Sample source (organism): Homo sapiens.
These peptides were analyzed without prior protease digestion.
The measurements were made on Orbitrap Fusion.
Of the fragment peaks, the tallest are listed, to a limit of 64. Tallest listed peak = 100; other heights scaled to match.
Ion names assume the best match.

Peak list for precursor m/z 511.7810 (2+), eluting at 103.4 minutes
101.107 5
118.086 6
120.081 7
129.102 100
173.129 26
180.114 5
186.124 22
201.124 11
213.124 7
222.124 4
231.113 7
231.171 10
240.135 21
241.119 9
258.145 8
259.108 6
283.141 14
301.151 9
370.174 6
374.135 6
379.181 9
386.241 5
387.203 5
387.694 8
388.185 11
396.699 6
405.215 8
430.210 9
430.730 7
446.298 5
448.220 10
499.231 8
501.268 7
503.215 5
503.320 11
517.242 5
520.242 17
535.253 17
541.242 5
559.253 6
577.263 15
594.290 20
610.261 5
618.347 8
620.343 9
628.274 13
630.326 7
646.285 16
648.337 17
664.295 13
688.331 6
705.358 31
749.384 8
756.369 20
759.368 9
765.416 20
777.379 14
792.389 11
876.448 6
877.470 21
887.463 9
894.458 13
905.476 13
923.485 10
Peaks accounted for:
m/z 705.358: b_6
m/z 240.135: b_2-H2O
m/z 765.416: y_7
m/z 520.242: b_4
m/z 577.263: b_5
m/z 894.458: y_8
m/z 905.476: b_8
m/z 388.185: b_3-NH3
m/z 792.389: b_7
m/z 503.320: y_5
m/z 231.171: y_2
m/z 448.220: int. FDGK
m/z 301.151: int. DGK
m/z 241.119: b_2-NH3
m/z 887.463: b_8-H2O
m/z 387.694: b_7-H2O^2
m/z 618.347: y_6
m/z 405.215: b_3
m/z 258.145: b_2
m/z 120.081: F immonium
m/z 559.253: b_5-H2O
m/z 118.086: y_1
m/z 876.448: y_8-H2O
m/z 396.699: b_7^2
m/z 688.331: b_6-NH3
m/z 446.298: y_4
m/z 387.203: b_3-H2O
m/z 386.241: int. GKSL
m/z 101.107: a_1
m/z 503.215: b_4-NH3
Sequence: KEFDGKSLV (very high)
PTMs: none
Elemental formula: C46H75N11O15
Precursor mass error: +3.0 ppm